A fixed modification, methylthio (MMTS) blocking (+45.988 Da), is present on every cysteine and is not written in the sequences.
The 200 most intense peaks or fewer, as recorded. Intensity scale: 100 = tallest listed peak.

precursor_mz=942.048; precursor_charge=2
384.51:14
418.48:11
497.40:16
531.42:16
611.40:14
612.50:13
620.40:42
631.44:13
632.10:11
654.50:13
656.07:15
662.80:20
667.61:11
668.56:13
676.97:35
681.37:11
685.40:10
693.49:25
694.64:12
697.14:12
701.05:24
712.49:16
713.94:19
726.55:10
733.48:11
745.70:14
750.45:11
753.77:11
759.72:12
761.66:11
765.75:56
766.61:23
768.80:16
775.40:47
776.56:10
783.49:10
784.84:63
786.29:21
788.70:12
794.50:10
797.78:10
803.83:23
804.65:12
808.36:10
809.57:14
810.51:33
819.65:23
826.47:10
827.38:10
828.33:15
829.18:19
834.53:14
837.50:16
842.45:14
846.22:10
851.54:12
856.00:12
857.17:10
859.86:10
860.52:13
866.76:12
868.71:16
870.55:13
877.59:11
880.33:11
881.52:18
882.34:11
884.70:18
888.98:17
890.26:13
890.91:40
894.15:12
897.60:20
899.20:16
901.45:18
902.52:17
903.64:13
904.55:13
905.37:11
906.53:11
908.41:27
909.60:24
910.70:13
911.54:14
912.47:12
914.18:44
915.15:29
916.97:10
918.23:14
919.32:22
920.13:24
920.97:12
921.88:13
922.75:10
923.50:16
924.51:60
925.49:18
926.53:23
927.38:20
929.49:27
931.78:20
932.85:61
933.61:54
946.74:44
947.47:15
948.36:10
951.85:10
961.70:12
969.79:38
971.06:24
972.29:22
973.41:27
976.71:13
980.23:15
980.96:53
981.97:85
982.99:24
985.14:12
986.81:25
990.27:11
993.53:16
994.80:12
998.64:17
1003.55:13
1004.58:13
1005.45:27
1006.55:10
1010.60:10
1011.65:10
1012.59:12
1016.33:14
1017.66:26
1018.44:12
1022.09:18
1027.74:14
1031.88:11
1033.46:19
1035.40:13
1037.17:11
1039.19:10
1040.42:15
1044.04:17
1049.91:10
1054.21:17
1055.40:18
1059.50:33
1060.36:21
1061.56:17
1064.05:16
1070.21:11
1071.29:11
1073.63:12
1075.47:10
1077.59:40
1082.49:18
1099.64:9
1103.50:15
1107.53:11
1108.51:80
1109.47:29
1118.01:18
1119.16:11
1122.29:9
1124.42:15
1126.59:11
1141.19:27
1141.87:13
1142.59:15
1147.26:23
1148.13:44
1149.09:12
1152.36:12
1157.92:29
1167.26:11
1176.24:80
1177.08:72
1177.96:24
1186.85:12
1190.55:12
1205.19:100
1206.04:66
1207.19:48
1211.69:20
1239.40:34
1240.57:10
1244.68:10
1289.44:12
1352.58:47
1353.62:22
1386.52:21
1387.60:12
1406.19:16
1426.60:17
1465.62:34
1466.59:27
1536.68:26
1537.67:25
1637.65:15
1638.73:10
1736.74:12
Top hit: LNRLPVGSVGDMIIATVK
Match confidence: 90%
Elemental formula: C83H147N23O24S
Monoisotopic mass: 1882.0710 Da
Matched intensity: 17%
Protein match: Large ribosomal subunit protein uL14 (BEMITA_LOCUS13138, A0A9P0AMC9)
Location: 49-66
Taxon: Bemisia tabaci
Observed mass: 1882.081 Da
Annotated peaks: b11 1108.51; parent-H2O 2+ 932.85; b13 1352.58; y7 775.40; b12 2+ 620.40; b13 2+ 676.97; b14 1465.62; b12 1239.40; b11 isotope 1109.47; b14 isotope 1466.59; b15 1536.68; b15 isotope 1537.67; b13 isotope 1353.62; y14 1386.52; y5 531.42; b8 837.50; b10 993.53; y9 947.47; y8 890.26; y14 isotope 1387.60; y12 1190.55; b17 1736.74; b7 or y15 2+ 750.45; y7 isotope 776.56; b12 isotope 1240.57; y9 isotope 948.36

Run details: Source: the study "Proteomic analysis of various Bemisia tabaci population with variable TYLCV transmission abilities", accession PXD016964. Sample: Bemisia tabaci. Whole-body proteomes of nine laboratory-reared whitefly populations from two cryptic species (MEAM1 and MED) differing in their ability to transmit Tomato yellow leaf curl virus were compared. The aim was to find insect and bacterial symbiont proteins associated with efficient virus transmission, with three biological and three technical replicates per population. Recorded for this sample: material: whole adult insects; medium: cotton seedlings. Enzyme used for proteolysis: trypsin. MS used: LTQ Orbitrap Velos. Low-resolution MS/MS; allow 0.5 m/z on fragment masses.